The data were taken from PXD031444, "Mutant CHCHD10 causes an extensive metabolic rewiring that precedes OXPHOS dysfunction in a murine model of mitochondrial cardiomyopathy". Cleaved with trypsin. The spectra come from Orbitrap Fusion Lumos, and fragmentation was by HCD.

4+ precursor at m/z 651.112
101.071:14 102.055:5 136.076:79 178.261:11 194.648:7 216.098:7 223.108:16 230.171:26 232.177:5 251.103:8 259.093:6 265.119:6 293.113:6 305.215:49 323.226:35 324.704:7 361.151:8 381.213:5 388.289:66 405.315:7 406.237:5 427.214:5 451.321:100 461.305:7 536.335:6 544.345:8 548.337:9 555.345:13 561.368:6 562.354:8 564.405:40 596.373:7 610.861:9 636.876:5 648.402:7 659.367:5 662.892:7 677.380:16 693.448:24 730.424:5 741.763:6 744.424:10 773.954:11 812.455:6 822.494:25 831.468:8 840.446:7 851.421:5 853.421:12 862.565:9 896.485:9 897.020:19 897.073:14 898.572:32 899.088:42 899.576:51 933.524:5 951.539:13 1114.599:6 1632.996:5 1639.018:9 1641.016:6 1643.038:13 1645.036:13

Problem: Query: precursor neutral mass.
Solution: 2600.419 Da, calculated as (m/z − 1.00728) × 4.

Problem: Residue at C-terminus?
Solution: K (lysine).

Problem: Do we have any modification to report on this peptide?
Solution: Yes, list a TMTpro tag on K4, a TMTpro tag on K7 and a TMTpro tag on K13.

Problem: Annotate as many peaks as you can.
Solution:
451.321  y1
564.405  y2
693.448  y3
822.494  y4
951.539  y5
1114.599  y6
773.954  y7^2
831.468  y8^2
741.763  y10^3
251.103  b2
406.237  b4^2
744.424  b7^2
933.524  y5-H2O
361.151  b3-H2O
223.108  a2
648.402  int. SQK[TMTpro]
659.367  int. K[TMTpro]ED-H2O
677.380  int. K[TMTpro]ED
840.446  int. EDK[TMTpro]Y
101.071  Q immonium
102.055  E immonium
136.076  Y immonium
305.215  intact tag

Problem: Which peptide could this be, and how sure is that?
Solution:
- YSQK[TMTpro]EDK[TMTpro]YEEEIK[TMTpro] [near certain]

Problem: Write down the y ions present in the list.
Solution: y1, y2, y3, y4, y5, y6, y7, y8 and y10.

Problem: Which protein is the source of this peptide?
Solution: Tropomyosin alpha-3 chain (Tpm3, P21107), residues 215 to 227; it is shared, with other genes numbering 2.

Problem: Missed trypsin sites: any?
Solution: After K4 and K7; 2 in total.

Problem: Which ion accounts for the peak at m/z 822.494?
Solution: The identity of the m/z 822.494 peak is y4: the last 4 residues (EEIK), charge 1+.